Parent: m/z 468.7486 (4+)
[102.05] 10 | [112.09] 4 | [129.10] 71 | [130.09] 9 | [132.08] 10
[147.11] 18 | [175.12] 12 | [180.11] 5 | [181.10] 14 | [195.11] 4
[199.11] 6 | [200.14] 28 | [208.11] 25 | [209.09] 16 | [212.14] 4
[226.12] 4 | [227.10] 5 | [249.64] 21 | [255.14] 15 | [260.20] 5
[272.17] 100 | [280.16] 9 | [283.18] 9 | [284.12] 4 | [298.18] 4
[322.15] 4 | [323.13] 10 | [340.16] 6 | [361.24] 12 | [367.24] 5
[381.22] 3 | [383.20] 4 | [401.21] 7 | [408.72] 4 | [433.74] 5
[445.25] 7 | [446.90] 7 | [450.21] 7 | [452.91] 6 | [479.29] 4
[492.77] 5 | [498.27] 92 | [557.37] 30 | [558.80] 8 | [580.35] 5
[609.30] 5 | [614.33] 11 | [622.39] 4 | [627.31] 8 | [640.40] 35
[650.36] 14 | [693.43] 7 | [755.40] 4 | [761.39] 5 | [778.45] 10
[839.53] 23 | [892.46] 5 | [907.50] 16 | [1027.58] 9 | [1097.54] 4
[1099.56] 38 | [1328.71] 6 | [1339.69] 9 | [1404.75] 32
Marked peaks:
- 175.12: y1 +R
- 272.17: y2 +P
- 401.21: y3 +E
- 498.27: y4 +P
- 249.64: y4(2+)
- 627.31: y5 +E
- 755.40: y6 +K
- 1404.75: y12
- 226.12: b2 +QP
- 340.16: b3 +N
- 255.14: y2-NH3
- 383.20: y3-H2O
- 609.30: y5-H2O
- 208.11: b2-H2O
- 209.09: b2-NH3
- 322.15: b3-H2O
- 323.13: b3-NH3
- 450.21: b4-H2O
- 408.72: b7-H2O(2+)
- 492.77: b9-H2O(2+)
- 1099.56: b10-H2O
- 614.33: b11-H2O(2+)
- 199.11: internal-EP-CO
- 227.10: internal-EP
- 284.12: internal-PAD
- 367.24: internal-PLR
- 650.36: internal-PLRPAD
- 102.05: imm. E
- 112.09: imm. R-NH3
Peptide call: QPNQPLRPADKEPEPR 99%
Elemental formula: C80H130N26O26; Error: +0.2 ppm; Explained intensity: 54%; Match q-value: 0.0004; Order not fixed by the main ion series: Q1-P2, P5-D10

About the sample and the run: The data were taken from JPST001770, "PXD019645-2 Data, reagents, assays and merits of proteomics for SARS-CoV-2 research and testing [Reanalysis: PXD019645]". Enzymatic digestion was performed using trypsin. Spectrometer: Orbitrap Fusion Lumos.